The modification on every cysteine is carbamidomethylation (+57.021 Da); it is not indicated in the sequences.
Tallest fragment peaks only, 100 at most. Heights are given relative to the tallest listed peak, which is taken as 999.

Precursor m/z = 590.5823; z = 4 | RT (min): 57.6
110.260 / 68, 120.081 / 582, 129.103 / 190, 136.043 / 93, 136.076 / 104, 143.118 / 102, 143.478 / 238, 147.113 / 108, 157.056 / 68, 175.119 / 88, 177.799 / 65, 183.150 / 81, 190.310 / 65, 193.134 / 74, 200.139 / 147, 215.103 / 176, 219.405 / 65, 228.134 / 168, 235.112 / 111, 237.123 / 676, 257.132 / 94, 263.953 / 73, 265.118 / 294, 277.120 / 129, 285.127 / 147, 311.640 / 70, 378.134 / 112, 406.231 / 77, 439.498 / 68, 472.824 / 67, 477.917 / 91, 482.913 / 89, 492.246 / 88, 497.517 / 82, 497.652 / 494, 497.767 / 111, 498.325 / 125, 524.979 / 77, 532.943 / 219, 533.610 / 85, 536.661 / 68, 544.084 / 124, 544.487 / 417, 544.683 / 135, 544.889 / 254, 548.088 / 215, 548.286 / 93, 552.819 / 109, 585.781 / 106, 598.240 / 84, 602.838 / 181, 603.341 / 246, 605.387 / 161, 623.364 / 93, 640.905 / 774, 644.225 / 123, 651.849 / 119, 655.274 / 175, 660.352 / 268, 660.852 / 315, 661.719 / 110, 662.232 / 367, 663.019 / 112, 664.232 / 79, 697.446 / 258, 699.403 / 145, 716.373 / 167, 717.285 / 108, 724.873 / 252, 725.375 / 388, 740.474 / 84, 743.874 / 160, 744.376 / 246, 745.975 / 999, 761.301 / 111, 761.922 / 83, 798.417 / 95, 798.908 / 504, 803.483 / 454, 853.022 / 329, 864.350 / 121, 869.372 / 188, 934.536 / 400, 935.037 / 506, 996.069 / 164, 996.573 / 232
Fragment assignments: 147.113 y1+ +K; 740.474 y6+; 605.387 y10++; 640.905 y11++ +A; 697.446 y12++ +I; 745.975 y13++ +P; 497.652 y13+++; 803.483 y14++ +D; 853.022 y15++ +V; 934.536 y16++ +M[+31.9898]; 623.364 y16+++; 265.118 b2+ +TY; 492.246 b4+ +NI; 655.274 b5+ +M[+31.9898]; 869.372 b7+ +VD; 663.019 b17+++; 129.103 y1-H2O+; 237.123 a2+; 378.134 int(M[+31.9898]VD); 136.076 immonium Y; 935.037 y16++ isotope
Proposed peptides:
1. TYNIM[+31.9898]VDPIAVEIKNRPILK [0.90]
Modifications: dioxidation on M5 | Chemical formula: C106H179N27O31S | Calculated mass: 2358.2981 Da | Error: +0.8 ppm | Matched intensity: 40% | Backbone bonds with an ion: 11 of 19 | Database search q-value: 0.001 | Measured neutral mass: 2358.300 Da | Residues the ladder does not order: T1-Y2, N3-I4, V11-K14, N15-P17

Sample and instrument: The sample was prepared from Caenorhabditis elegans. Conditions of this sample: treatment: BS3 cross-linking; dose: 0.5 mM BS3; extract: in-gel trypsin digest of cross-linked bands. Proteolysis was carried out with trypsin. MS instrument: Orbitrap Ascend.